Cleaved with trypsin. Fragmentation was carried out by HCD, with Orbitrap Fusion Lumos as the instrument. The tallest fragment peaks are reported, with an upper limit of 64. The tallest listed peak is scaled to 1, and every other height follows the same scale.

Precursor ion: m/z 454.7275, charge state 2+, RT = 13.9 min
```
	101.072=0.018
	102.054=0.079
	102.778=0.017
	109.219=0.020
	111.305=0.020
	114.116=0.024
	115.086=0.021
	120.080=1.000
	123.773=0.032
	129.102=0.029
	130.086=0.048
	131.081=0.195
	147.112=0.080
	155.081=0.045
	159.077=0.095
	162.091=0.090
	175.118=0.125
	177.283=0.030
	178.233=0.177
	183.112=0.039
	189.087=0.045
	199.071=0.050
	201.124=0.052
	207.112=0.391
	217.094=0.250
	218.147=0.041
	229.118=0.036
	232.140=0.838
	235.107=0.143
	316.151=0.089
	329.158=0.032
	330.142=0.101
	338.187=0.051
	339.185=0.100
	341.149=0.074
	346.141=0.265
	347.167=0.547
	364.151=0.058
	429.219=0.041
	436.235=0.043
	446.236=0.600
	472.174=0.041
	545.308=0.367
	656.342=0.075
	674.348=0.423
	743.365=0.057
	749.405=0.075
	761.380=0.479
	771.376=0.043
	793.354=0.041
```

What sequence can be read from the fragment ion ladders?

The precursor appears at m/z 454.7275 with charge 2+; its neutral mass is 907.440 Da.

y series | from C-terminus | start H2O + H+ (19.018):
y1 175.118: +156.100 = R
y2 232.140: +57.022 = G
y3 347.167: +115.027 = tentatively D
y4 446.236: +99.069 = V
y5 545.308: +99.072 = V
y6 674.348: +129.040 = E
y7 761.380: +87.032 = S
Beyond the last y ion, up to the whole peptide (MH+): 147.07 = F

b-ion series, N-terminus onward, starting at 1.007 (a proton):
b2 235.107: +234.100 = a gap that may be A + Y, or F + S, or H + P (this step gives no order)
b3 364.151: +129.044 = E

From these steps alone: FSEVV[115.027 Da]GR.

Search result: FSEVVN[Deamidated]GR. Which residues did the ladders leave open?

The gap of 115.027 is N[Deamidated], calculated 115.027.
Peptide mass: 907.440 Da (calculated).

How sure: almost certain, 99%
Assignments:
y(1) 175.118
y(2) 232.140
y(3) 347.167
y(4) 446.236
y(5) 545.308
y(6) 674.348
y(7) 761.380
b(2) 235.107
b(3) 364.151
y(3)-H2O 329.158
y(3)-NH3 330.142
y(6)-H2O 656.342
y(7)-H2O 743.365
b(2)-H2O 217.094
b(3)-H2O 346.141
a(2) 207.112
internal EV-CO 201.124
internal EV 229.118
internal SEV 316.151
imm(E) 102.054
imm(F) 120.080